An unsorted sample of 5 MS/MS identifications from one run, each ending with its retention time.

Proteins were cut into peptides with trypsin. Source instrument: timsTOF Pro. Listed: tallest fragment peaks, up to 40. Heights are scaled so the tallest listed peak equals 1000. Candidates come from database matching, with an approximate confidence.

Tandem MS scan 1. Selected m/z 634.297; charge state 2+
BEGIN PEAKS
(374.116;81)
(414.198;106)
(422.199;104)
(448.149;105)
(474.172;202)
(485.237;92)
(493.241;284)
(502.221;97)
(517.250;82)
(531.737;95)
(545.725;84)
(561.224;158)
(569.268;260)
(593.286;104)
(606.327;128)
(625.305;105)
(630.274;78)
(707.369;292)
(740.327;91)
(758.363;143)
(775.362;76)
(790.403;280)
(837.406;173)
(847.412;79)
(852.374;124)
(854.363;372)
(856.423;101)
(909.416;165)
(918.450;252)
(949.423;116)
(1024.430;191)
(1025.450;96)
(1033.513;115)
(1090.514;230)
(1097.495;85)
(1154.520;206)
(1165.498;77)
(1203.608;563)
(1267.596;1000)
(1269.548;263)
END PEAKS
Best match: IGDQM[+15.9949]TIAM[+15.9949]QK
Certainty: 99%
Explained peaks:
BEGIN PEAKS
(374.116;81) n/a
(414.198;106) b4
(422.199;104) y3
(448.149;105) int. GDQM[+15.9949]
(474.172;202) n/a
(485.237;92) n/a
(493.241;284) y4
(502.221;97) n/a
(517.250;82) n/a
(531.737;95) n/a
(545.725;84) n/a
(561.224;158) b5
(569.268;260) n/a
(593.286;104) n/a
(606.327;128) y5
(625.305;105) prec-H2O²⁺
(630.274;78) n/a
(707.369;292) y6
(740.327;91) n/a
(758.363;143) n/a
(775.362;76) b7
(790.403;280) n/a
(837.406;173) n/a
(847.412;79) n/a
(852.374;124) n/a
(854.363;372) n/a
(856.423;101) n/a
(909.416;165) n/a
(918.450;252) n/a
(949.423;116) n/a
(1024.430;191) n/a
(1025.450;96) n/a
(1033.513;115) n/a
(1090.514;230) y10-CH4SO
(1097.495;85) y9
(1154.520;206) y10
(1165.498;77) n/a
(1203.608;563) n/a
(1267.596;1000) prec
(1269.548;263) n/a
END PEAKS
Elution time: 16.4 minutes

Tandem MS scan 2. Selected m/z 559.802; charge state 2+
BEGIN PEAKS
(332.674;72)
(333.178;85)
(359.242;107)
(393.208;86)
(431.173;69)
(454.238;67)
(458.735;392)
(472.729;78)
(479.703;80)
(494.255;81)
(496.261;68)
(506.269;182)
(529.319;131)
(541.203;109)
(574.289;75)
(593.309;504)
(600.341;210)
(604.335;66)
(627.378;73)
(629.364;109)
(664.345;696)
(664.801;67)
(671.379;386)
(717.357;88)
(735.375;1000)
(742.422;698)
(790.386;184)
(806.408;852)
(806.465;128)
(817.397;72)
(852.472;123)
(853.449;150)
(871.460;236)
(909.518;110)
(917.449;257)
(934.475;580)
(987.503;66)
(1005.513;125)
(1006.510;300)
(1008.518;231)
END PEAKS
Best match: IAQAAASM[+15.9949]LAR
Certainty: 99%
Explained peaks:
BEGIN PEAKS
(332.674;72) y6²⁺
(333.178;85) n/a
(359.242;107) y3
(393.208;86) n/a
(431.173;69) n/a
(454.238;67) n/a
(458.735;392) y9-H2O²⁺
(472.729;78) n/a
(479.703;80) n/a
(494.255;81) y10-H2O²⁺
(496.261;68) n/a
(506.269;182) y4
(529.319;131) n/a
(541.203;109) n/a
(574.289;75) n/a
(593.309;504) y5
(600.341;210) y6-CH4SO
(604.335;66) n/a
(627.378;73) n/a
(629.364;109) n/a
(664.345;696) y6
(664.801;67) n/a
(671.379;386) y7-CH4SO
(717.357;88) y7-H2O
(735.375;1000) y7
(742.422;698) y8-CH4SO
(790.386;184) n/a
(806.408;852) y8
(806.465;128) n/a
(817.397;72) n/a
(852.472;123) n/a
(853.449;150) n/a
(871.460;236) n/a
(909.518;110) n/a
(917.449;257) y9-NH3
(934.475;580) y9
(987.503;66) y10-H2O
(1005.513;125) y10
(1006.510;300) n/a
(1008.518;231) n/a
END PEAKS
Elution time: 21.7 minutes

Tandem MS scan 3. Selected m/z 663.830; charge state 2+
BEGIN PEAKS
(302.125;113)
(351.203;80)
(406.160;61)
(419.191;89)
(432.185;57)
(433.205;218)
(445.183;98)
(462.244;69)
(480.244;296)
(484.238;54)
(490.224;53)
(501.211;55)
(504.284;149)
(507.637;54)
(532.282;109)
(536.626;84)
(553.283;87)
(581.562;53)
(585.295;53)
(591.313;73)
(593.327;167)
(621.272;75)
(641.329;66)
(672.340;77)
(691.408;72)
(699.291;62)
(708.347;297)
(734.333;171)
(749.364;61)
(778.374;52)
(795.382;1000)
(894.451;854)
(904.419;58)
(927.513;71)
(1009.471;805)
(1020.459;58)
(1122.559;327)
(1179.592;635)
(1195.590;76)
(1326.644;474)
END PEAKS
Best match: FGLDVSDLEGFK
Certainty: 99%
Explained peaks:
BEGIN PEAKS
(302.125;113) n/a
(351.203;80) y3
(406.160;61) n/a
(419.191;89) n/a
(432.185;57) n/a
(433.205;218) b4
(445.183;98) n/a
(462.244;69) n/a
(480.244;296) y4
(484.238;54) n/a
(490.224;53) n/a
(501.211;55) n/a
(504.284;149) n/a
(507.637;54) n/a
(532.282;109) b5
(536.626;84) n/a
(553.283;87) n/a
(581.562;53) n/a
(585.295;53) n/a
(591.313;73) n/a
(593.327;167) y5
(621.272;75) n/a
(641.329;66) n/a
(672.340;77) n/a
(691.408;72) n/a
(699.291;62) n/a
(708.347;297) y6
(734.333;171) b7
(749.364;61) n/a
(778.374;52) n/a
(795.382;1000) y7
(894.451;854) y8
(904.419;58) n/a
(927.513;71) n/a
(1009.471;805) y9
(1020.459;58) n/a
(1122.559;327) y10
(1179.592;635) y11
(1195.590;76) n/a
(1326.644;474) prec
END PEAKS
Elution time: 79.8 minutes

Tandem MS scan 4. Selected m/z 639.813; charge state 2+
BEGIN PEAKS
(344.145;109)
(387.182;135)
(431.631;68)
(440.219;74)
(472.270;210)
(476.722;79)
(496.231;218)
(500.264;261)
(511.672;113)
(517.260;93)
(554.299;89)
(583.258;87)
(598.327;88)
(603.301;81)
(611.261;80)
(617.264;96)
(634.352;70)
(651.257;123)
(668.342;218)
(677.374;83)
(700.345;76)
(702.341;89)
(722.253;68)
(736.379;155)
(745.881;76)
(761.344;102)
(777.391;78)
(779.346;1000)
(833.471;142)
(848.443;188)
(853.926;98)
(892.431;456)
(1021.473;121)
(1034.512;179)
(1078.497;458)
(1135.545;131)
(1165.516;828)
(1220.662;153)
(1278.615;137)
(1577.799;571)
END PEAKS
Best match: ISGELPADFSDK
Certainty: 99%
Explained peaks:
BEGIN PEAKS
(344.145;109) n/a
(387.182;135) b4
(431.631;68) n/a
(440.219;74) n/a
(472.270;210) a5
(476.722;79) n/a
(496.231;218) y4
(500.264;261) b5
(511.672;113) n/a
(517.260;93) n/a
(554.299;89) n/a
(583.258;87) y11²⁺
(598.327;88) n/a
(603.301;81) n/a
(611.261;80) y5
(617.264;96) n/a
(634.352;70) n/a
(651.257;123) n/a
(668.342;218) b7
(677.374;83) n/a
(700.345;76) n/a
(702.341;89) n/a
(722.253;68) n/a
(736.379;155) n/a
(745.881;76) n/a
(761.344;102) y7-H2O
(777.391;78) n/a
(779.346;1000) y7
(833.471;142) n/a
(848.443;188) n/a
(853.926;98) n/a
(892.431;456) y8
(1021.473;121) y9
(1034.512;179) n/a
(1078.497;458) y10
(1135.545;131) n/a
(1165.516;828) y11
(1220.662;153) n/a
(1278.615;137) n/a
(1577.799;571) n/a
END PEAKS
Elution time: 45.1 minutes

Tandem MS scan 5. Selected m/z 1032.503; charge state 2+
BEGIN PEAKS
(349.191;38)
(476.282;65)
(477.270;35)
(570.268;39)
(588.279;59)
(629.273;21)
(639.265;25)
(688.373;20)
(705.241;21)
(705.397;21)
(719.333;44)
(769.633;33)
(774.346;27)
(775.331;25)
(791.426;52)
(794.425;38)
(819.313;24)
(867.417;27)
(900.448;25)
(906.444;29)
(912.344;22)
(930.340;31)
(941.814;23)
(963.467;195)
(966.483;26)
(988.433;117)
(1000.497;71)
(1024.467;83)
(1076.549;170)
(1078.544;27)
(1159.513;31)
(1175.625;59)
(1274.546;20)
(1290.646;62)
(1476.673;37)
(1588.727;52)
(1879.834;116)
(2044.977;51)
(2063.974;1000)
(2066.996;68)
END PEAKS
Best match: ALM[+15.9949]QQGEDVLGDSDLSTLR
Certainty: 99%
Explained peaks:
BEGIN PEAKS
(349.191;38) n/a
(476.282;65) y4
(477.270;35) n/a
(570.268;39) b5-H2O
(588.279;59) b5
(629.273;21) n/a
(639.265;25) n/a
(688.373;20) n/a
(705.241;21) n/a
(705.397;21) n/a
(719.333;44) n/a
(769.633;33) n/a
(774.346;27) b7
(775.331;25) n/a
(791.426;52) y7
(794.425;38) n/a
(819.313;24) n/a
(867.417;27) n/a
(900.448;25) n/a
(906.444;29) y8
(912.344;22) n/a
(930.340;31) n/a
(941.814;23) n/a
(963.467;195) y9
(966.483;26) n/a
(988.433;117) b9
(1000.497;71) prec-CH4SO²⁺
(1024.467;83) n/a
(1076.549;170) y10
(1078.544;27) n/a
(1159.513;31) n/a
(1175.625;59) y11
(1274.546;20) n/a
(1290.646;62) y12
(1476.673;37) n/a
(1588.727;52) b15
(1879.834;116) y17
(2044.977;51) n/a
(2063.974;1000) prec
(2066.996;68) n/a
END PEAKS
Elution time: 63.0 minutes